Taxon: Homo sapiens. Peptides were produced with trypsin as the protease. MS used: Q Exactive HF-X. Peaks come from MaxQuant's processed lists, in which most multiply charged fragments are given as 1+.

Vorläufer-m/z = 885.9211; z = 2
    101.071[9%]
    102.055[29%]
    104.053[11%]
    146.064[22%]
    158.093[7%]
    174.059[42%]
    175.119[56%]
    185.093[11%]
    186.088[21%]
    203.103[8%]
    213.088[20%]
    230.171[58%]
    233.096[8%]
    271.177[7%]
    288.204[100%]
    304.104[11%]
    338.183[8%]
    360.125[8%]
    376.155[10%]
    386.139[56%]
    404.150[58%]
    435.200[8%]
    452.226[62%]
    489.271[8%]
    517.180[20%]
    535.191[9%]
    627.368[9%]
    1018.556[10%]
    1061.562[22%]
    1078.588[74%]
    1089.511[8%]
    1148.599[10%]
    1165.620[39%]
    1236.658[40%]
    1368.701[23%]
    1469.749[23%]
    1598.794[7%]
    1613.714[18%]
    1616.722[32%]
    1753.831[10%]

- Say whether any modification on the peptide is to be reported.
  Yes, specifically acetylation on the N-terminus and a TMT 6/10/11-plex tag on K9.

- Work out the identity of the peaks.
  [(175.119, "y1"), (338.183, "y2"), (452.226, "y3"), (1078.588, "y7"), (1165.620, "y8"), (1236.658, "y9"), (174.059, "b1"), (404.150, "b3"), (535.191, "b4"), (158.093, "y1-NH3"), (435.200, "y3-NH3"), (1061.562, "y7-NH3"), (1148.599, "y8-NH3"), (386.139, "b3-H2O"), (517.180, "b4-H2O"), (146.064, "a1"), (376.155, "a3"), (185.093, "int SP"), (233.096, "int TM"), (627.368, "int PGK[TMT6plex]D"), (102.055, "imm E"), (104.053, "imm M"), (230.171, "tag ion")]

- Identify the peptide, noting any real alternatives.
  [Acetyl]-METMASPGK[TMT6plex]DNYR
Est. probability: 99%

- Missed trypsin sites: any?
  1 altogether: after K9.

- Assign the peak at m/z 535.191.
  Identity of m/z 535.191: b4 - the first 4 residues (METM), charge 1+.

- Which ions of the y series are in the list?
  y1, y2, y3, y7, y8 and y9.

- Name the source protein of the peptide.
  Importin subunit alpha-7 (KPNA6, O60684), residues 1 to 13.